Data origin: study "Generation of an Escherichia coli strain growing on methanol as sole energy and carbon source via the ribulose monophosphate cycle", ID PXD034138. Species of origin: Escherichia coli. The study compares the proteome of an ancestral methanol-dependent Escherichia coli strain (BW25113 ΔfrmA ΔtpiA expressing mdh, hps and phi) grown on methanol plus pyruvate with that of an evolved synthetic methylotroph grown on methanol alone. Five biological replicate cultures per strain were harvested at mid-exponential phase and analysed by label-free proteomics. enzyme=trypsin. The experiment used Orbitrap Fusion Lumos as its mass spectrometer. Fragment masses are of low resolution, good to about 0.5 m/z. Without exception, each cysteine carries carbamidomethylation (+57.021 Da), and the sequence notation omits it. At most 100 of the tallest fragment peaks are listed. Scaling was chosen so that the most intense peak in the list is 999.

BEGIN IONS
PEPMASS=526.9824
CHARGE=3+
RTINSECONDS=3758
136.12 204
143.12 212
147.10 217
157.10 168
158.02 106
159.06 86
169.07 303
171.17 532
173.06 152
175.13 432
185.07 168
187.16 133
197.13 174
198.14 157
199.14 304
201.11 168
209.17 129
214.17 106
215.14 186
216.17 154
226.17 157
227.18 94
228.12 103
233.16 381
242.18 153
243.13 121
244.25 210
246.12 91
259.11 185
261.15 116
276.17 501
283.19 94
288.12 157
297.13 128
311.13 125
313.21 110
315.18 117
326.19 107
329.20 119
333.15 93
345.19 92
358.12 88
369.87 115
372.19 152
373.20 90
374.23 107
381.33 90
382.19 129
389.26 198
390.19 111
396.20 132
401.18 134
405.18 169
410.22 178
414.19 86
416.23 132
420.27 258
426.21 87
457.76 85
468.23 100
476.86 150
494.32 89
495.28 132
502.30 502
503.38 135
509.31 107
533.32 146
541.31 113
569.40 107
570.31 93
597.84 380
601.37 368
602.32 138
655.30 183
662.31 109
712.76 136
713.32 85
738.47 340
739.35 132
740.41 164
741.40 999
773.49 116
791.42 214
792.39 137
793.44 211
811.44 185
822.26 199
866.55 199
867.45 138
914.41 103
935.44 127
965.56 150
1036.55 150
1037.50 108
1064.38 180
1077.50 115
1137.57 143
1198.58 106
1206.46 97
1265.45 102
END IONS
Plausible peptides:
1. VVDKTAVQHVILTR - 99%
Monoisotopic mass: 1577.9253 Da; Intensity explained: 31%; Backbone bonds with an ion: 12 of 13; Residues the ladder does not order: D3-K4
Identified fragments: 157.10 [y1-H2O], 171.17 [a2], 175.13 [y1], 199.14 [b2], 259.11 [y2-NH3], 276.17 [y2], 369.87 [y6^2+], 372.19 [y3-NH3], 389.26 [y3], 502.30 [y4], 503.38 [y4 iso1], 569.40 [y10^2+], 601.37 [y5], 602.32 [y5 iso1], 713.32 [b7], 738.47 [y6], 739.35 [y6 iso1], 740.41 [y13^2+], 866.55 [y7], 867.45 [y7 iso1], 965.56 [y8], 1036.55 [y9], 1037.50 [y9 iso1]